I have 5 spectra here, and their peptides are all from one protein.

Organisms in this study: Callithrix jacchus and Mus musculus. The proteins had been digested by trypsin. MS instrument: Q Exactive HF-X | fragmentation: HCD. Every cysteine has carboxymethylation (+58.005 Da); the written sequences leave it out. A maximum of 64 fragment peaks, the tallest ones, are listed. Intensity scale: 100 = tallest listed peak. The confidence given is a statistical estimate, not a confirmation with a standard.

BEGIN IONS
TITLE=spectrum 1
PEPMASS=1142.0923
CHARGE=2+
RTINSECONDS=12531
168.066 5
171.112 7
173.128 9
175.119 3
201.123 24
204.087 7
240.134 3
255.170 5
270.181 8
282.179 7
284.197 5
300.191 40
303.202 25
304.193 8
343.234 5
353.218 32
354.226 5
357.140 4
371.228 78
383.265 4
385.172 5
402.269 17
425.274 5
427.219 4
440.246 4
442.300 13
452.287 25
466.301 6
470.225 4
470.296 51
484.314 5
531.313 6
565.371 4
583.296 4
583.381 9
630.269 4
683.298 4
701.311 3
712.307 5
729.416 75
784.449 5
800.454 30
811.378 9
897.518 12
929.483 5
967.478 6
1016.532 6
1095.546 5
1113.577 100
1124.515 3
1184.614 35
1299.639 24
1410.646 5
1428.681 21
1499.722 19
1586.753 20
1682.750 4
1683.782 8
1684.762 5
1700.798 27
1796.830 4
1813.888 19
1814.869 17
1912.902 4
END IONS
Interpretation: SLVAVINSAEDAPSEAPTEVGVK (99%)
Peak identities: [(171.11, "internal VA"), (173.13, "a2"), (201.12, "b2"), (270.18, "internal VAV"), (282.18, "b3-H2O"), (284.20, "internal LVA"), (300.19, "b3"), (303.20, "y3"), (343.23, "a4"), (353.22, "b4-H2O"), (371.23, "b4"), (383.27, "internal LVAV"), (385.17, "internal APSE"), (402.27, "y4"), (427.22, "internal PTEV"), (442.30, "a5"), (452.29, "b5-H2O"), (470.30, "b5"), (531.31, "y5"), (565.37, "b6-H2O"), (583.38, "b6"), (729.42, "y7"), (784.45, "b8"), (800.45, "y8"), (1016.53, "y10"), (1113.58, "y11"), (1184.61, "y12"), (1299.64, "y13"), (1428.68, "y14"), (1499.72, "y15"), (1586.75, "y16"), (1683.78, "y17-NH3"), (1700.80, "y17"), (1813.89, "y18")]

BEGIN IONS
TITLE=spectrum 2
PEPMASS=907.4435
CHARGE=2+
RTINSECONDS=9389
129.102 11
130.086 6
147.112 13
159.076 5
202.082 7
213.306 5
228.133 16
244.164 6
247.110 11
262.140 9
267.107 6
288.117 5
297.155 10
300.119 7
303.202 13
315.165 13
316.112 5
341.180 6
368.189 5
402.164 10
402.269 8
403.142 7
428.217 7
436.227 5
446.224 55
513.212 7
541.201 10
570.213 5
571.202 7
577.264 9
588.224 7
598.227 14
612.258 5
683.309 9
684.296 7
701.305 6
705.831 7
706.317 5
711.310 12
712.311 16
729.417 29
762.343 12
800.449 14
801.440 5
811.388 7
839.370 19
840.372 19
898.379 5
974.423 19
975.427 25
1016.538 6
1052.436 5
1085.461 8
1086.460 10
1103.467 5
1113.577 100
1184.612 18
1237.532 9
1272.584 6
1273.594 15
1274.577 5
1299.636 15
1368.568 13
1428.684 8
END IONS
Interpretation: INSAEDAPSEAPTEVGVK (99%)
Peak identities: [(129.10, "y1-H2O"), (130.09, "y1-NH3"), (147.11, "y1"), (159.08, "internal SA"), (202.08, "internal NS"), (228.13, "b2"), (288.12, "internal SAE"), (297.16, "b3-H2O"), (303.20, "y3"), (315.17, "b3"), (316.11, "internal AED"), (368.19, "b4-H2O"), (402.16, "internal NSAE"), (402.27, "y4"), (403.14, "internal SAED"), (612.26, "b6-H2O"), (701.31, "b7"), (705.83, "y14-H2O^2"), (729.42, "y7"), (800.45, "y8"), (1085.46, "b11"), (1086.46, "b11+i"), (1113.58, "y11"), (1184.61, "y12"), (1299.64, "y13"), (1428.68, "y14")]

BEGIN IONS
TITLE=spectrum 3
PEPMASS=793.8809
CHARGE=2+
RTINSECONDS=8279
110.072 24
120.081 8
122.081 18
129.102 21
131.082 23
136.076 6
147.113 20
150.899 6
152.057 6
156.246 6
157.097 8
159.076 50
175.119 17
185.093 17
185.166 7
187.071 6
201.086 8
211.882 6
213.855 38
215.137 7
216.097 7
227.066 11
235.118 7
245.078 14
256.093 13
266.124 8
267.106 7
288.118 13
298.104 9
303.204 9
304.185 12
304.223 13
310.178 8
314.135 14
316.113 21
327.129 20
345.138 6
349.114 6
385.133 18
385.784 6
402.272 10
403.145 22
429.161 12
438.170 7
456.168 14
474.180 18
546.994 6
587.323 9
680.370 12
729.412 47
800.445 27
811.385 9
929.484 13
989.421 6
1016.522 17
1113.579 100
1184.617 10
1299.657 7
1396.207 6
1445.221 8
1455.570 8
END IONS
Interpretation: SAEDAPSEAPTEVGVK (99%)
Peak identities: [(129.10, "y1-H2O"), (131.08, "a2"), (147.11, "y1"), (157.10, "internal VG"), (159.08, "b2"), (185.09, "internal PS"), (187.07, "internal DA"), (201.09, "internal AE"), (227.07, "internal ED-H2O"), (245.08, "internal ED"), (288.12, "b3"), (298.10, "internal AED-H2O"), (303.20, "y3"), (314.14, "internal PSE"), (316.11, "internal AED"), (385.13, "b4-H2O"), (402.27, "y4"), (403.15, "b4"), (456.17, "b5-H2O"), (474.18, "b5"), (729.41, "y7"), (800.45, "y8"), (929.48, "y9"), (1016.52, "y10"), (1113.58, "y11"), (1184.62, "y12"), (1299.66, "y13")]

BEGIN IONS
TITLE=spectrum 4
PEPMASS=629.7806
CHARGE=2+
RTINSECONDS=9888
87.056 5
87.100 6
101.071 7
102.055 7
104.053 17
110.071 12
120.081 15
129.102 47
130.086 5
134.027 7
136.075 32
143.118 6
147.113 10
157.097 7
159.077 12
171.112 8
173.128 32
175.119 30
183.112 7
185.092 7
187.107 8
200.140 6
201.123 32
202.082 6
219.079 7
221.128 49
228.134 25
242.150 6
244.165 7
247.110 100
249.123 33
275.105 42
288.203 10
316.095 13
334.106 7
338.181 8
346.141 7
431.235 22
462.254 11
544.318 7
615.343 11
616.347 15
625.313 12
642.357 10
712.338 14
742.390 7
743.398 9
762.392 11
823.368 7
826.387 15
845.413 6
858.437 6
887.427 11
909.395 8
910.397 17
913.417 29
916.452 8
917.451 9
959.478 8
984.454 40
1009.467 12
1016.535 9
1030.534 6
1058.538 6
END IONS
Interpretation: CLASNSYGMVR (99%)
Peak identities: [(87.06, "immonium N"), (104.05, "immonium M"), (134.03, "a1"), (136.08, "immonium Y"), (175.12, "y1"), (247.11, "a2"), (275.11, "b2"), (346.14, "b3"), (462.25, "y4"), (625.31, "y5"), (712.34, "y6"), (826.39, "y7"), (913.42, "y8"), (984.45, "y9")]

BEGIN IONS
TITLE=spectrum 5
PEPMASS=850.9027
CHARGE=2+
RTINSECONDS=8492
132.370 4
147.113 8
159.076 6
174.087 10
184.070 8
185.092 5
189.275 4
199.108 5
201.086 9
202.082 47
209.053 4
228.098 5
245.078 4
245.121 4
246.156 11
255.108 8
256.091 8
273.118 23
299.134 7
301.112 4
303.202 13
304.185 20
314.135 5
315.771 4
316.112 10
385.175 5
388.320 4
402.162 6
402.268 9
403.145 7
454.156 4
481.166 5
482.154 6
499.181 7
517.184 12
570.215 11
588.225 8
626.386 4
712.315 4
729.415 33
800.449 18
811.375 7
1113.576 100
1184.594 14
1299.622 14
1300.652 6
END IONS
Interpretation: NSAEDAPSEAPTEVGVK (99%)
Peak identities: [(147.11, "y1"), (159.08, "internal SA"), (174.09, "a2"), (184.07, "b2-H2O"), (185.09, "internal PS"), (199.11, "internal PT"), (201.09, "internal AE"), (202.08, "b2"), (245.08, "internal ED"), (245.12, "a3"), (255.11, "b3-H2O"), (256.09, "b3-NH3"), (273.12, "b3"), (303.20, "y3"), (314.14, "internal PSE"), (316.11, "internal AED"), (402.16, "b4"), (402.27, "y4"), (403.15, "internal SAED"), (499.18, "b5-H2O"), (517.18, "b5"), (570.22, "b6-H2O"), (588.23, "b6"), (729.42, "y7"), (800.45, "y8"), (1113.58, "y11"), (1184.59, "y12"), (1299.62, "y13")]

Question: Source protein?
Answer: Contactin-1 (CNTN1, U3BT82, Callithrix jacchus).

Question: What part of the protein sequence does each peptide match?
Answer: CLASNSYGMVR (114-124), SLVAVINSAEDAPSEAPTEVGVK (796-818), INSAEDAPSEAPTEVGVK (801-818), NSAEDAPSEAPTEVGVK (802-818), SAEDAPSEAPTEVGVK (803-818).

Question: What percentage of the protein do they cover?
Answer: The sequence coverage is 34 of 1018 residues, equal to 3%.